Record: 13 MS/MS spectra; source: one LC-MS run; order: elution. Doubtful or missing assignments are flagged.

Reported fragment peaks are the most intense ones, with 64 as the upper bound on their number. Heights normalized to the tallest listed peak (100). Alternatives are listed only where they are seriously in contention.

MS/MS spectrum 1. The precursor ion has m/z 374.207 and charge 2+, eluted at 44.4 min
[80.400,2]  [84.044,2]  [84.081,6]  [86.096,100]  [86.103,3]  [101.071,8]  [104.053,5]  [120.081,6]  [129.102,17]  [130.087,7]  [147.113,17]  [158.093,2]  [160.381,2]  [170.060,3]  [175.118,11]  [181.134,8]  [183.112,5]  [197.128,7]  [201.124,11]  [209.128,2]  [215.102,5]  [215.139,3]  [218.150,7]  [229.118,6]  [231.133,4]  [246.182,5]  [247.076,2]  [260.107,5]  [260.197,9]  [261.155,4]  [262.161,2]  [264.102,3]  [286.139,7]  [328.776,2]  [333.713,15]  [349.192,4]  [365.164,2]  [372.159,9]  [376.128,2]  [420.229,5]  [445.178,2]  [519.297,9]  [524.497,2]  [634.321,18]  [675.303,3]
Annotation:
* 84.08 = Imm-K-NH3
* 86.10 = Imm-L/I
* 104.05 = Imm-M
* 129.10 = y1-H2O
* 130.09 = y1-NH3
* 147.11 = y1
* 201.12 = a2
* 215.10 = DV internal
* 218.15 = y2
* 229.12 = b2
* 286.14 = DVA internal
* 349.19 = y3
* 420.23 = y4
* 519.30 = y5
* 634.32 = y6
First choice: IDVAMAK (0.99)
Modifications: none
Intensity explained: 62%
Bond coverage: 6 of 6
Protein's organism: Cupriavidus metallidurans

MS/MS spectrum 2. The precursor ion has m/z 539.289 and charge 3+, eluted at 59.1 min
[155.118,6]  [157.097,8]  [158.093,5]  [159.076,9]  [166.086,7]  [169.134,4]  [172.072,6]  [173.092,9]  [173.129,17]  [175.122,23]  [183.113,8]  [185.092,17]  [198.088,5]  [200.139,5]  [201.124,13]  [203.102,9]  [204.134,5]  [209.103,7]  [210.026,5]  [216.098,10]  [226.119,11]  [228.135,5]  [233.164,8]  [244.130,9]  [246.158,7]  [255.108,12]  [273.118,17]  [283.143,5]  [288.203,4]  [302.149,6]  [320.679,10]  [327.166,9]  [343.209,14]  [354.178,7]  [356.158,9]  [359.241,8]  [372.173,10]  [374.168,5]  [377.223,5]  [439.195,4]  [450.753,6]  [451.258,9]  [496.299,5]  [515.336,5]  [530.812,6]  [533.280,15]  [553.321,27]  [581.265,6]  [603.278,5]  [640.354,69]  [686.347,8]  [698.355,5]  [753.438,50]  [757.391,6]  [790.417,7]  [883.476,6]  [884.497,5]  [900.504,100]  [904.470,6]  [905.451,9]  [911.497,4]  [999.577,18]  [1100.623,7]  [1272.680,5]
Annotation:
* 158.09 = y1-NH3
* 159.08 = TG internal
* 172.07 = GN internal
* 173.09 = AT internal
* 173.13 = TV-CO internal
* 175.12 = y1
* 183.11 = TV-H2O internal
* 185.09 = TT-H2O internal
* 198.09 = NT-H2O internal
* 201.12 = TV internal
* 203.10 = TT internal
* 216.10 = NT internal
* 226.12 = b3-H2O
* 244.13 = b3
* 246.16 = y2
* 255.11 = TGN-H2O internal
* 273.12 = TGN internal
* 320.68 = y6^2
* 327.17 = b4-H2O
* 359.24 = y3
* 374.17 = TTGN internal
* 377.22 = y7^2
* 450.75 = y8^2
* 496.30 = y4
* 553.32 = y5
* 640.35 = y6
* 698.36 = b8-H2O
* 753.44 = y7
* 883.48 = y8-NH3
* 900.50 = y8
* 999.58 = y9
* 1100.62 = y10
First choice: AATTGNTVFLSGHIAR (0.99)
Modifications: none
Intensity explained: 71%
Bond coverage: 11 of 15
Protein's organism: Cupriavidus metallidurans

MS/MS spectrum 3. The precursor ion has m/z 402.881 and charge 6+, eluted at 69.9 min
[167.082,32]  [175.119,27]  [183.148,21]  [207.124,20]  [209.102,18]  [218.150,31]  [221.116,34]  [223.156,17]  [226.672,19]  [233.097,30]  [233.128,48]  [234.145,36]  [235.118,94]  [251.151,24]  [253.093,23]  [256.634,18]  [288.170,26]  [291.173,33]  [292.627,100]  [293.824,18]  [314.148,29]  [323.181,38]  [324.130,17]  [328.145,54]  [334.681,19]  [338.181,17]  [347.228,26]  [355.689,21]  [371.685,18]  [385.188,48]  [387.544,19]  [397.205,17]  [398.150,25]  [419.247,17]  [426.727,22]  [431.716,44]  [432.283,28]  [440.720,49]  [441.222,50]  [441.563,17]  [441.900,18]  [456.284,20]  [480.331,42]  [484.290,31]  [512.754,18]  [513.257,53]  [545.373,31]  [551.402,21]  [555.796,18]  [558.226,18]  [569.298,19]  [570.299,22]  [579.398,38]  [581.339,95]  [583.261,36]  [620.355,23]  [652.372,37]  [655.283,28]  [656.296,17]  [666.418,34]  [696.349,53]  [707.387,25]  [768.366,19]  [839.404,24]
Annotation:
* 233.10 = a2
* 234.15 = y2
* 291.17 = y5^2
* 324.13 = AHD internal
* 338.18 = HIS internal
* 347.23 = y3
* 397.21 = b6^2
* 398.15 = b3
* 431.72 = b7-H2O^2
* 440.72 = b7^2
* 441.22 = b7^2 isotope
* 441.56 = y12^3
* 441.90 = y12^3 isotope
* 484.29 = y4
* 581.34 = y5
* 583.26 = b4
* 652.37 = y6
* 655.28 = PYAHDA internal
* 696.35 = b5
First choice: MEHK[+57.0215]LPSLPYAHDALAPHISK (0.60); alternatively [+57.0215]-MEHKLPSLPYAHDALAPHISK (0.10)

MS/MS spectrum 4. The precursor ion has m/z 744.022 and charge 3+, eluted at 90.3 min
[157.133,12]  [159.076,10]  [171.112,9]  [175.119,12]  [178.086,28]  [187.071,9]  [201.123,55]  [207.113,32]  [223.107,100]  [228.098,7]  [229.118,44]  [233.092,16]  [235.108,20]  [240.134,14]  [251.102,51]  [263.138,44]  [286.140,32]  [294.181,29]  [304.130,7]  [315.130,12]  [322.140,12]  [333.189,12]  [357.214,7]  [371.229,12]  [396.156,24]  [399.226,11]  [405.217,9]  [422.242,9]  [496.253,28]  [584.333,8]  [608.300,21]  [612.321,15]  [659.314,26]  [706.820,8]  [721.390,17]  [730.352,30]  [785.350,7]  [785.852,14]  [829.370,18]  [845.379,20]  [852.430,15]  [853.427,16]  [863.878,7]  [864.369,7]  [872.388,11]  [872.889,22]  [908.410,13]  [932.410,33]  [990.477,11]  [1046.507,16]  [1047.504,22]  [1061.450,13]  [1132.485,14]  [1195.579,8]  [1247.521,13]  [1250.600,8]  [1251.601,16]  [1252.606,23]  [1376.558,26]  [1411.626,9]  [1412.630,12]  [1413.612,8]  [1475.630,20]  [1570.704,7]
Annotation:
* 175.12 = y1
* 201.12 = a2
* 229.12 = b2
* 286.14 = b3
* 304.13 = YAS-H2O internal
* 322.14 = YAS internal
* 333.19 = y3
* 357.21 = VEK internal
* 371.23 = a4
* 399.23 = b4
* 496.25 = y4
* 659.31 = y5
* 730.35 = y6
* 845.38 = y7
* 932.41 = y8
* 1061.45 = y9
* 1132.49 = y10
* 1247.52 = y11
* 1376.56 = y12
* 1475.63 = y13
First choice: VEGIVEKVEDAESDAYYASR (0.99)
Modifications: none
Intensity explained: 35%
Bond coverage: 15 of 19
Protein's organism: Cupriavidus metallidurans

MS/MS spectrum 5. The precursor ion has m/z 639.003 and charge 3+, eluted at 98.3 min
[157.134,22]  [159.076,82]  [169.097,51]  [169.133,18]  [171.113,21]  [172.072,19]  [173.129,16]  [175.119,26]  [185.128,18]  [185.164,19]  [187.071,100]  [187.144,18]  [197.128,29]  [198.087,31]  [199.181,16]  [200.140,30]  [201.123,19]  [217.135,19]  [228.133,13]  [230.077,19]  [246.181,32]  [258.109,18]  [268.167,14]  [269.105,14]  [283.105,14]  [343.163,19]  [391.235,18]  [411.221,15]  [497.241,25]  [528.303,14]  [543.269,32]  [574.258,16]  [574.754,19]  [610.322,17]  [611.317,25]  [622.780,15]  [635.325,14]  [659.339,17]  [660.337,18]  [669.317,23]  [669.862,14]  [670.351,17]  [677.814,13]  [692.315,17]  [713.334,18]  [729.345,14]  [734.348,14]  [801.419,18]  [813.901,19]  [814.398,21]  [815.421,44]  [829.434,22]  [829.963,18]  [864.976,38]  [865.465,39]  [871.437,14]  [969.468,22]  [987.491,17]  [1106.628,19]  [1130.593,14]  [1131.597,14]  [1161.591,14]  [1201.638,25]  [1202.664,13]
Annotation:
* 159.08 = a2
* 187.07 = b2
* 258.11 = b3
* 391.24 = y3
* 528.30 = y4
* 659.34 = y5
* 815.42 = y7
* 829.43 = y14^2
* 864.98 = y15^2
* 969.47 = b9-H2O
* 987.49 = b9
First choice: GEAFERPVTLGVMHMLK (0.80)

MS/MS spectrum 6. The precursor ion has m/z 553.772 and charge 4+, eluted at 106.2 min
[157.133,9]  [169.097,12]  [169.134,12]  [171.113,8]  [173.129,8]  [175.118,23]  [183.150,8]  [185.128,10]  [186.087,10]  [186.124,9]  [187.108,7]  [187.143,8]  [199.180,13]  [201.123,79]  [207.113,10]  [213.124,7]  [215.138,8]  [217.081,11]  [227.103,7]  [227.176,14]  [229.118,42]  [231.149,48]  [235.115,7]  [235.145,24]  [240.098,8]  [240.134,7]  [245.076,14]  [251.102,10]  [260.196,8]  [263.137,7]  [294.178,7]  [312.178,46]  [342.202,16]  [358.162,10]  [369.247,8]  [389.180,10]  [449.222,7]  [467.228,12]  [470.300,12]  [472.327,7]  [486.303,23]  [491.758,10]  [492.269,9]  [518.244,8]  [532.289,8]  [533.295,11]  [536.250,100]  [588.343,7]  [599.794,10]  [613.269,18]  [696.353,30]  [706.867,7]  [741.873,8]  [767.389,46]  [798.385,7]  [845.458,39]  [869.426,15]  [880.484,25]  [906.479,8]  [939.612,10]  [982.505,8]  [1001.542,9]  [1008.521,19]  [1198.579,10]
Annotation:
* 175.12 = y1
* 186.09 = y4^3
* 312.18 = y2
* 491.76 = y8^2
* 599.79 = y10^2
* 613.27 = y5
* 741.87 = y13^2
* 798.39 = y6
* 869.43 = y7
* 982.51 = y8
* 1198.58 = y10
First choice: AAVDELMANVSEIAK[+57.0215]GEDHR (0.40)

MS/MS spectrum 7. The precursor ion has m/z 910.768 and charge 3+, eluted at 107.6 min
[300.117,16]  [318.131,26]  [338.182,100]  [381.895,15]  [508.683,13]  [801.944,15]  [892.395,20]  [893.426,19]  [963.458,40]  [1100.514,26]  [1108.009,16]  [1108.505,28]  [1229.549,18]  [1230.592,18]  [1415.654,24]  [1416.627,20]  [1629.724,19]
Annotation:
* 300.12 = b3-H2O
* 318.13 = b3
* 338.18 = y2
* 963.46 = y7
* 1100.51 = y8
* 1229.55 = y9
* 1415.65 = y10
* 1629.72 = y12
First choice: TTDAKPLLTC[+57.0215]DVWEHAYYIDYR (0.90)
Modifications: carbamidomethylation on C10
Intensity explained: 62%
Bond coverage: 7 of 21
Protein's organism: Cupriavidus metallidurans

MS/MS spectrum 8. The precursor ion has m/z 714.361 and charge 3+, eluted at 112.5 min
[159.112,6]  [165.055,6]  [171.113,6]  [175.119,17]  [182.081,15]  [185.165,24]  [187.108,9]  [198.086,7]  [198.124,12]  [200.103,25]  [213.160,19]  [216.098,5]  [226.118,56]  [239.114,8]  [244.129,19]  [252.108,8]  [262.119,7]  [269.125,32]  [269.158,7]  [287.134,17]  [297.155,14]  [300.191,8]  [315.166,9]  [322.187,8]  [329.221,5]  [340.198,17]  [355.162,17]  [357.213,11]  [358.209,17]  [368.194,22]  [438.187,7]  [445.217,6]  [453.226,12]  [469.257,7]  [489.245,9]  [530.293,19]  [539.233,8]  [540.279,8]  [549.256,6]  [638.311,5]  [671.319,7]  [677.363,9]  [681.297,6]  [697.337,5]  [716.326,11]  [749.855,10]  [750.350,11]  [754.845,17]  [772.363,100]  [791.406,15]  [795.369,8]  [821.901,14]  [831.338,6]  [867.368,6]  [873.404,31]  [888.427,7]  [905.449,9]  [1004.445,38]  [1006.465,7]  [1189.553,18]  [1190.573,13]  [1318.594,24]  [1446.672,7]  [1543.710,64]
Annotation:
* 159.11 = SV-CO internal
* 175.12 = y1
* 185.17 = VI-CO internal
* 187.11 = SV internal
* 198.09 = AGS-H2O internal
* 198.12 = PQ-CO internal
* 200.10 = b3
* 213.16 = VI internal
* 216.10 = AGS internal
* 226.12 = PQ internal
* 244.13 = GSV internal
* 269.13 = b4-H2O
* 287.13 = b4
* 297.16 = EK[+57.0215]-H2O internal
* 300.19 = SVI internal
* 315.17 = EK[+57.0215] internal
* 322.19 = y2
* 355.16 = PQE internal
* 357.21 = GSVI internal
* 368.19 = b5-H2O
* 469.26 = y3
* 540.28 = PQEK[+57.0215] internal
* 671.32 = PQEK[+57.0215]M internal
* 772.36 = y11^2
* 821.90 = y12^2
* 873.40 = y6
* 1004.45 = y7
* 1189.55 = y8
* 1318.59 = y9
* 1446.67 = y10
* 1543.71 = y11
First choice: AAGSVIVPQEK[+57.0215]MC[+57.0215]PFFFR (0.75)

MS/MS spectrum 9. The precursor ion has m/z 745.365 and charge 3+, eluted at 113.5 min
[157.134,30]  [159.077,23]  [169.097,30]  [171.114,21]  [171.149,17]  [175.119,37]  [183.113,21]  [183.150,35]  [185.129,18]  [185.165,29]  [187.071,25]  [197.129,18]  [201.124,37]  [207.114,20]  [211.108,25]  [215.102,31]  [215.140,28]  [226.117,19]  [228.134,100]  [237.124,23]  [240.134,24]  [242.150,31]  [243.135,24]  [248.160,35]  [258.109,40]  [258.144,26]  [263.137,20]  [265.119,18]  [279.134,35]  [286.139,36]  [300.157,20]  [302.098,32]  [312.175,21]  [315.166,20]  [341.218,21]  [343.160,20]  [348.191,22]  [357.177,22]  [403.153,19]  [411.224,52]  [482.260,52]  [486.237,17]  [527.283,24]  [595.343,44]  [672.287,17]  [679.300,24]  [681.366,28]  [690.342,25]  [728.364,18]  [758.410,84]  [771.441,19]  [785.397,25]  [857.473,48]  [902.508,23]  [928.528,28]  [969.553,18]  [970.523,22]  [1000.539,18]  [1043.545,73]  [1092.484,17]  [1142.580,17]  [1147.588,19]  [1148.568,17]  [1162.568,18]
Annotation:
* 211.11 = b2-NH3
* 228.13 = b2
* 248.16 = y2
* 286.14 = GEV internal
* 300.16 = LDA internal
* 302.10 = N[+0.9840]GE internal
* 341.22 = b3
* 348.19 = YLA internal
* 357.18 = QLD internal
* 411.22 = y3
* 482.26 = y4
* 527.28 = b5
* 595.34 = y5
* 690.34 = b6
* 758.41 = y6
* 857.47 = y7
* 1043.55 = y9
* 1092.48 = b10
First choice: VQLDAYTN[+0.9840]GEVDAVYLAYTK (0.90)
Modifications: deamidation on N8
Intensity explained: 40%
Bond coverage: 12 of 19
Protein's organism: Cupriavidus metallidurans

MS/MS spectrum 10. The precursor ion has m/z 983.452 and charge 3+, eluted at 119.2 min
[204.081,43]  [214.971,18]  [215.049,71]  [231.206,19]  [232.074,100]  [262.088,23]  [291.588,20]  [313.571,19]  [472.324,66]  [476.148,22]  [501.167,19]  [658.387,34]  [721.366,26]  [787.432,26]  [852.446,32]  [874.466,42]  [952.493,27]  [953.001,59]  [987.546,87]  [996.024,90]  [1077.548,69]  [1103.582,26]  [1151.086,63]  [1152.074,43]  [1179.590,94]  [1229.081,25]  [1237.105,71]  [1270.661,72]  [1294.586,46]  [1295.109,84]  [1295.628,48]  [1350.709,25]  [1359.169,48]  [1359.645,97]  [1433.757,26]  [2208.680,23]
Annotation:
* 204.08 = a2
* 232.07 = b2
* 472.32 = y4
* 476.15 = b4
* 658.39 = y6
* 787.43 = y7
* 852.45 = y15^2
* 874.47 = y8
* 952.49 = y17^2
* 953.00 = y17^2 isotope
* 987.55 = y9
* 996.02 = y18^2
* 1077.55 = y19^2
* 1151.09 = y20^2
* 1179.59 = y21^2
* 1237.11 = y22^2
* 1270.66 = y12
First choice: AC[+57.0215]EDN[+0.9840]GFYSSLNRYPADLSEADLLAR (0.90)
Modifications: carbamidomethylation on C2 and deamidation on N5
Intensity explained: 59%
Bond coverage: 14 of 25
Protein's organism: Cupriavidus metallidurans

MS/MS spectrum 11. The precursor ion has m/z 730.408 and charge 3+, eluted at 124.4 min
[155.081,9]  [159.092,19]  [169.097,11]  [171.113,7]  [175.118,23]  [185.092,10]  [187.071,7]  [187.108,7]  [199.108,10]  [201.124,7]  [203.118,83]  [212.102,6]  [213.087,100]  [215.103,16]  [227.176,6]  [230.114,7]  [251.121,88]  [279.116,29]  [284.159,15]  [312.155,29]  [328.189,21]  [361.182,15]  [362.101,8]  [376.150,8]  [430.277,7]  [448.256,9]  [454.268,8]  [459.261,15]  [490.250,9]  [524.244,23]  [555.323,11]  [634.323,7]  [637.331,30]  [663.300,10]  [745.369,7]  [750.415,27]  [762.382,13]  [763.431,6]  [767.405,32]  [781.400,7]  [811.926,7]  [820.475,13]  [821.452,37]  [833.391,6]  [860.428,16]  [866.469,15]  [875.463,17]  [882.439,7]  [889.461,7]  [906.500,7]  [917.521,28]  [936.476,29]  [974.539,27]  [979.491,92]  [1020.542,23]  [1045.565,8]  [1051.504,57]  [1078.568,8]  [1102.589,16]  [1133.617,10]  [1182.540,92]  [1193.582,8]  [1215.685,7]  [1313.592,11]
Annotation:
* 175.12 = y1
* 430.28 = y4
* 459.26 = y9^2
* 663.30 = b5
* 762.38 = b6
* 763.43 = y7
* 820.48 = y8
* 875.46 = b7
* 917.52 = y9
* 974.54 = b8
* 1045.57 = y11
* 1102.59 = y12
* 1215.69 = b11
First choice: SK[+57.0215]QFDVLVIGAGPGGYIAAIR (0.30); alternatively [+57.0215]-SKQFDVLVIGAGPGGYIAAIR (0.05)

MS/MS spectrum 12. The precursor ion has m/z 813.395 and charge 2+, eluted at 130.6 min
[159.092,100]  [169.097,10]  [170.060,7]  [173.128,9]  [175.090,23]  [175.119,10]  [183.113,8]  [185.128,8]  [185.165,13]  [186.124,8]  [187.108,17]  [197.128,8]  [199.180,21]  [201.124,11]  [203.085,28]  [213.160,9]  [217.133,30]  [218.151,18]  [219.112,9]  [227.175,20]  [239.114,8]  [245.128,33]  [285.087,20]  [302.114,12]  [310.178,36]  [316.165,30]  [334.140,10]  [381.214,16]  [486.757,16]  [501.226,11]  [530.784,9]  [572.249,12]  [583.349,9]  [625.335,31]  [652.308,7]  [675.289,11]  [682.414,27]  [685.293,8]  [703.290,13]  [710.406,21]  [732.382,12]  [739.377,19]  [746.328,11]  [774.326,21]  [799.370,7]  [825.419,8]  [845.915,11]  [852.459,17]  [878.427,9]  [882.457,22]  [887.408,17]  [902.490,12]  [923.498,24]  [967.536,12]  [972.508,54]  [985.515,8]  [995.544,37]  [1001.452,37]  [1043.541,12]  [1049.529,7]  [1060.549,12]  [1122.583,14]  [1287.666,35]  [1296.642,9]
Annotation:
* 175.09 = a2
* 203.09 = b2
* 310.18 = y2
* 316.17 = PFA internal
* 334.14 = AFD internal
* 381.21 = y3
* 501.23 = b9^2
* 530.78 = y9^2
* 625.34 = y5
* 675.29 = a6
* 703.29 = b6
* 739.38 = y6
* 746.33 = a7
* 774.33 = b7
* 852.46 = y7
* 887.41 = b8
* 923.50 = y8
* 1001.45 = b9
* 1043.54 = y9-NH3
* 1060.55 = y9
First choice: MAFDTHAINPFAYK (0.99)
Modifications: none
Intensity explained: 34%
Bond coverage: 8 of 13
Protein's organism: Cupriavidus metallidurans

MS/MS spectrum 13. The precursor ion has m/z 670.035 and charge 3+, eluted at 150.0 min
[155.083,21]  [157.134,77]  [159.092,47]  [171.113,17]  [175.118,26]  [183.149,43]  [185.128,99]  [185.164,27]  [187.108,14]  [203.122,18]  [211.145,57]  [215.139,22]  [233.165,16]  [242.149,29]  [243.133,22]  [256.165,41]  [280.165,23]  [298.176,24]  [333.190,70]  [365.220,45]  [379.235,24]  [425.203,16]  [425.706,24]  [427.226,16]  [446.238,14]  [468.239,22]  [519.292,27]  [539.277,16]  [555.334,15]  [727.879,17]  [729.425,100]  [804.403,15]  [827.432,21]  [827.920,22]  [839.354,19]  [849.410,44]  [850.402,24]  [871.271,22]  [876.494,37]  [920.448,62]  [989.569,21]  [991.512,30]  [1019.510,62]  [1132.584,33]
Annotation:
* 157.13 = a2
* 159.09 = Imm-W
* 171.11 = AV internal
* 183.15 = PL-CO internal
* 185.13 = b2
* 187.11 = SV internal
* 211.15 = PL internal
* 242.15 = AAV internal
* 256.17 = b3
* 280.17 = PLS-H2O internal
* 298.18 = PLS internal
* 333.19 = y2
* 365.22 = y6^2
* 519.29 = y4
* 727.88 = y13^2
* 729.43 = y6
* 827.43 = y15^2
* 849.41 = b9
* 876.49 = y7
* 920.45 = b10
* 989.57 = y8
* 991.51 = a11
* 1019.51 = b11
* 1132.58 = b12
First choice: IAAVAQGTDAVLFPLSVWK plus a sodium ion in place of a proton (+21.982 Da), site not determined (0.90)
Protein's organism: Cupriavidus metallidurans

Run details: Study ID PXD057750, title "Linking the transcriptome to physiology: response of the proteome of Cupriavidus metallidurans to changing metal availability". Sample species: Cupriavidus metallidurans CH34. Conditions of this sample: medium: Tris-buffered mineral salt medium with sodium gluconate. Protease for the digest: trypsin. The measurements used Orbitrap Exploris 480 as the mass spectrometer and HCD for fragmentation.